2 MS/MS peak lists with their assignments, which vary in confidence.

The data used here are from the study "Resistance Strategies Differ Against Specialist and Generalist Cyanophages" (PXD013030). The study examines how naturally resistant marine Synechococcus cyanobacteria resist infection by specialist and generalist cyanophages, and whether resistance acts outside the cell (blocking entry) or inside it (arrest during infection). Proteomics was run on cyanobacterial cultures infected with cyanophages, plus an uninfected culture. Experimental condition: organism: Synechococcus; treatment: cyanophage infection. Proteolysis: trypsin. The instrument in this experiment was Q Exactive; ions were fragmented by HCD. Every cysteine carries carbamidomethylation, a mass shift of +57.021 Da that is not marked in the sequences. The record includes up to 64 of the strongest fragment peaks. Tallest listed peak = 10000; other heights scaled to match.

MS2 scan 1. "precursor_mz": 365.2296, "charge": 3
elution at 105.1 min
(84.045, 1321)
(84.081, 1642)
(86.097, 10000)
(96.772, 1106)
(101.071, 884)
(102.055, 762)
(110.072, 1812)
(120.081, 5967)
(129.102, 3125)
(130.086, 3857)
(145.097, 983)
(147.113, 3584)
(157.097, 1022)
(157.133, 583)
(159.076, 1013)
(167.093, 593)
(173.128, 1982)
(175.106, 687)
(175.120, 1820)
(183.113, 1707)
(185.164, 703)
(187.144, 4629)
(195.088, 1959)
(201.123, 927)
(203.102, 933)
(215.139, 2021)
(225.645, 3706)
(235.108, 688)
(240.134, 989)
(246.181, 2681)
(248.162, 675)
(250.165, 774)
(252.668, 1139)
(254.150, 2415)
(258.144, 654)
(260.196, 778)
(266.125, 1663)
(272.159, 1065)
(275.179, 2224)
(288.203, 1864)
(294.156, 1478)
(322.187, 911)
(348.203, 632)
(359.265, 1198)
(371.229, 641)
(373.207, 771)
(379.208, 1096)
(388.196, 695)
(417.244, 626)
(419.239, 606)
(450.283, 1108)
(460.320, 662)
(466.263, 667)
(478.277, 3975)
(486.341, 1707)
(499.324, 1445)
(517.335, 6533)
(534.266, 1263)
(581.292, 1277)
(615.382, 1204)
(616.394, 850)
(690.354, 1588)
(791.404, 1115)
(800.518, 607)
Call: VGHALVGTLVK
Probability correct: 65%
Could also be: VGHAIVGTLVK, probability 30%
Peaks accounted for for the first candidate:
y1 +K 147.113
y2 +V 246.181
y3 +L 359.265
y5 +GT 517.335
y8 +ALV 800.518
b2 +VG 157.097
b3 +H 294.156
b5 +AL 478.277
y1-17 130.086
y5-18 499.324
y5-18(2+) 250.165
a2 129.102
a5 450.283
VGT-18 internal 240.134
GTL-18 internal 254.150
VGT internal 258.144
GHA internal 266.125
GTL internal 272.159
HAL internal 322.187
LVGT internal 371.229
GHAL internal 379.208
immonium K-17 84.081
immonium L/I 86.097
immonium H 110.072

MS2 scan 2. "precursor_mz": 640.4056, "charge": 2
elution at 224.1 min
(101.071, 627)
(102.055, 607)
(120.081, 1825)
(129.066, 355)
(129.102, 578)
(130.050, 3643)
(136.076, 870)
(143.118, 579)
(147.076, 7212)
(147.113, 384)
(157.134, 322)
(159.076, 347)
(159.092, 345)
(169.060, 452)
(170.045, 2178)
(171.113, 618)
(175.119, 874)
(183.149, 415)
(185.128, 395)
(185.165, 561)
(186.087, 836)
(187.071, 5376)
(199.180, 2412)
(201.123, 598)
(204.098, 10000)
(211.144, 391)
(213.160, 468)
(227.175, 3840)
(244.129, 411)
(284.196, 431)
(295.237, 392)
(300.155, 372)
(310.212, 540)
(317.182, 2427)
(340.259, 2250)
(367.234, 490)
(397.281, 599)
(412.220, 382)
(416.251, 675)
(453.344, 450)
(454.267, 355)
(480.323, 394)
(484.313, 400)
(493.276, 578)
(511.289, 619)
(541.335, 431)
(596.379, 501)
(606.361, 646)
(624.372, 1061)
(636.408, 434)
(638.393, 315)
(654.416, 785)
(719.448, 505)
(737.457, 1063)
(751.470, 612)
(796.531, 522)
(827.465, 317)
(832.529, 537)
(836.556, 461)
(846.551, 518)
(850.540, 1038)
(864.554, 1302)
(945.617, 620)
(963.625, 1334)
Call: ILLLGSGPIVIGQ
Probability correct: 65%
Could also be: ILLIGSGPIVIGQ, probability 30%
Peaks accounted for for the first candidate:
y1 +Q 147.076
y2 +G 204.098
y3 +I 317.182
y4 +V 416.251
y9 827.465
b2 +IL 227.175
b3 +L 340.259
b4 +L 453.344
b7 +GSG 654.416
b8 +P 751.470
b9 +I 864.554
b10 +V 963.625
y1-18 129.066
y1-17 130.050
y2-18 186.087
y2-17 187.071
y3-17 300.155
b7-18 636.408
b9-18 846.551
b10-18 945.617
a2 199.180
a9 836.556
LG-28 internal 143.118
LG internal 171.113
PI-28 internal 183.149
IV-28 internal 185.165
PI internal 211.144
IV internal 213.160
LLG internal 284.196
PIV internal 310.212
GPIV internal 367.234
LLLG internal 397.281
immonium Q 101.071